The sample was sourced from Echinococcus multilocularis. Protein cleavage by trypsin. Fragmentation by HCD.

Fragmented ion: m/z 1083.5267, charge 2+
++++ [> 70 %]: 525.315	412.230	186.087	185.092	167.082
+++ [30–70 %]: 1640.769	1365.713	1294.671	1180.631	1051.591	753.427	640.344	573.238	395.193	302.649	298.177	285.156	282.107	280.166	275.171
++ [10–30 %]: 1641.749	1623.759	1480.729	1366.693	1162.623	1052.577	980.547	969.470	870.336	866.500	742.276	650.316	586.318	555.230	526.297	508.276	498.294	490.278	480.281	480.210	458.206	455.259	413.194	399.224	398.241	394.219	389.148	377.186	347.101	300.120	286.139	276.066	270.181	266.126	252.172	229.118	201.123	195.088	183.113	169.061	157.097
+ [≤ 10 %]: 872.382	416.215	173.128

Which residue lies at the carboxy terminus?
Lysine [K].

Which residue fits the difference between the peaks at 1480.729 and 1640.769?
For a gap of 160.040, the match is cysteine (C) with carbamidomethylation, with residue mass 160.031.

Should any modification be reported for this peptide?
Yes. Present: carbamidomethylation on C6.

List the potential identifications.
LDPSIC[+57.0215]DANEANILDLHGAK (prob. 0.99)

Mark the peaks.
| m/z | ion |
|---|---|
| 157.097 | internal-PS-CO |
| 167.082 | internal-PS-H2O |
| 185.092 | internal-PS |
| 186.087 | internal-AN |
| 195.088 | internal-HG |
| 201.123 | a2 |
| 229.118 | b2 |
| 266.126 | internal-HGA |
| 275.171 | y3 |
| 276.066 | internal-C[+57.0215]D |
| 282.107 | internal-DPS-H2O |
| 298.177 | a3 |
| 300.120 | internal-DPS |
| 347.101 | internal-C[+57.0215]DA |
| 389.148 | internal-IC[+57.0215]D |
| 394.219 | y4-H2O |
| 395.193 | b4-H2O |
| 412.230 | y4 |
| 458.206 | internal-PSIC[+57.0215] |
| 498.294 | a5 |
| 508.276 | b5-H2O |
| 525.315 | y5 |
| 526.297 | b5 |
| 573.238 | internal-PSIC[+57.0215]D |
| 640.344 | y6 |
| 753.427 | y7 |
| 866.500 | y8 |
| 872.382 | b8 |
| 969.470 | y18++ |
| 980.547 | y9 |
| 1051.591 | y10 |
| 1162.623 | y11-H2O |
| 1180.631 | y11 |
| 1294.671 | y12 |
| 1365.713 | y13 |
| 1480.729 | y14 |
| 1640.769 | y15 |
| 1641.749 | b15 |

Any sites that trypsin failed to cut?
No missed cleavages.